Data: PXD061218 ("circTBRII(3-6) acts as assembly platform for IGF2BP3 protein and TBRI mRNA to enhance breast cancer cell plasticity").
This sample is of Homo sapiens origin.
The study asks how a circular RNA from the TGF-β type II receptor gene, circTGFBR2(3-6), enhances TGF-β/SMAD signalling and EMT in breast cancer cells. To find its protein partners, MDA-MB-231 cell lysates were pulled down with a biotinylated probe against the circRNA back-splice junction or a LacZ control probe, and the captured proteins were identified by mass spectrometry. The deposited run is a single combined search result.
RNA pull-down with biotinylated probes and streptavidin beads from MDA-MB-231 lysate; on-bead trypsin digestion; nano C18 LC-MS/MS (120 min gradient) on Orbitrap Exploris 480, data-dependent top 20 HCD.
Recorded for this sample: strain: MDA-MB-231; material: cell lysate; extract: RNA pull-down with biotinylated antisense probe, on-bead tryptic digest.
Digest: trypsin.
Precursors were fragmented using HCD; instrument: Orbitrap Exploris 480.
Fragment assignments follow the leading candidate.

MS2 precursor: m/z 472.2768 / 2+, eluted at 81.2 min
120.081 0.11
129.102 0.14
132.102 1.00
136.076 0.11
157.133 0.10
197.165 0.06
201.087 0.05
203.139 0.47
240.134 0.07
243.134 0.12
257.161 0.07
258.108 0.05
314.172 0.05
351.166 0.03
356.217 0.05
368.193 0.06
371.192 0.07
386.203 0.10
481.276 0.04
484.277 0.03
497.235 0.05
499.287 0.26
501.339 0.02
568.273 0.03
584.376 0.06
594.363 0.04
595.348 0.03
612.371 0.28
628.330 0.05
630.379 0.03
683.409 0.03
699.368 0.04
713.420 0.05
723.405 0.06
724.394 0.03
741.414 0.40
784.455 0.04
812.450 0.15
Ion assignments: y1 at 132.102; internal-EA at 201.087; y2 at 203.139; b2-NH3 at 240.134; internal-EL at 243.134; b2 at 257.161; internal-QE at 258.108; y3-H2O at 314.172; internal-ELL at 356.217; b3-H2O at 368.193; internal-QEL at 371.192; b3 at 386.203; b4-H2O at 481.276; internal-QELL at 484.277; b4 at 499.287; a5 at 584.376; b5-H2O at 594.363; b5-NH3 at 595.348; b5 at 612.371; a6 at 713.420; b6-H2O at 723.405; b6-NH3 at 724.394; b6 at 741.414; a7 at 784.455; b7 at 812.450
Possible sequences:
1. KQELLEAL	confident, 99%
Modified residues: none; Chemical formula: C42H74N10O14; Monoisotopic mass: 942.5386 Da; Mass error: +0.5 ppm; Explained intensity: 82%; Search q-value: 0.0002; Precursor neutral mass: 942.539 Da; Cleavage: one end was not made by the enzyme; Stretches of unproven order: K1-Q2